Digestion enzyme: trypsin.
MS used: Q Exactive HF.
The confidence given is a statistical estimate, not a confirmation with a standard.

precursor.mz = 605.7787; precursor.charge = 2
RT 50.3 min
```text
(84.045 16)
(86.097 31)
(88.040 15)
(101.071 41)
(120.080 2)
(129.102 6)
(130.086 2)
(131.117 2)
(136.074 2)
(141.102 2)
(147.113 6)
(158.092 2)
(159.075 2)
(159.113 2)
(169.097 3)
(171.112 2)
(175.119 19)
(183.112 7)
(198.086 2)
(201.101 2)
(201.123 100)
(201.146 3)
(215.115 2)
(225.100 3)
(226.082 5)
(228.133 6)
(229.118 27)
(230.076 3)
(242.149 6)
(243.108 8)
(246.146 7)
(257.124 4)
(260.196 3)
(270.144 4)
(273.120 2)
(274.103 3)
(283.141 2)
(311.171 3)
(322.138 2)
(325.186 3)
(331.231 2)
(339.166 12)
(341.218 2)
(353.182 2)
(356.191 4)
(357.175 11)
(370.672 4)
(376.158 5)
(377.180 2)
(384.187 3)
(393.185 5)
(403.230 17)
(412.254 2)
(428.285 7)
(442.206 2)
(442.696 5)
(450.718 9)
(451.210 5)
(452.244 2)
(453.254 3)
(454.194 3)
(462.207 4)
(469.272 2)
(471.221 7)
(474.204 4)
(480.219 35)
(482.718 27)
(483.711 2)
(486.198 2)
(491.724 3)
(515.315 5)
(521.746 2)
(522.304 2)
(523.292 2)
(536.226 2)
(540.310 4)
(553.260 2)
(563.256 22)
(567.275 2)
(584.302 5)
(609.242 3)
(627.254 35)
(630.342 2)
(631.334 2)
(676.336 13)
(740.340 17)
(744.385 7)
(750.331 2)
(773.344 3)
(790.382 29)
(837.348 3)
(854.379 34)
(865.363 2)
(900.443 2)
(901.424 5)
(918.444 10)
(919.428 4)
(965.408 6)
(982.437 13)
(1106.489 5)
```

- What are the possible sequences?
  DLQNLM[+15.9949]SW[+31.9898]R (90%)

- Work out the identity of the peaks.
  84.045 imm(Q-17), 86.097 imm(L/I), 88.040 a1, 101.071 imm(Q), 158.092 y1-17, 175.119 y1, 201.123 a2, 215.115 int QN-28, 228.133 int NL, 229.118 b2, 242.149 int LQ, 243.108 int QN, 339.166 b3-18, 356.191 int LQN, 357.175 b3, 370.672 y5^2, 376.158 y2-17, 393.185 y2, 454.194 b4-17, 462.207 y3-18, 471.221 b4, 480.219 y3, 482.718 y7-18^2, 491.724 y7^2, 563.256 y4-64, 567.275 b5-17, 584.302 b5, 609.242 y4-18, 627.254 y4, 676.336 y5-64, 740.340 y5, 790.382 y6-64, 837.348 y6-17, 854.379 y6, 918.444 y7-64, 965.408 y7-17, 982.437 y7

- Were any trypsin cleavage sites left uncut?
  There are none.

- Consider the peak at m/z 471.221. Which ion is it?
  Peak m/z 471.221 -> b4: the first 4 residues (DLQN), charge 1+.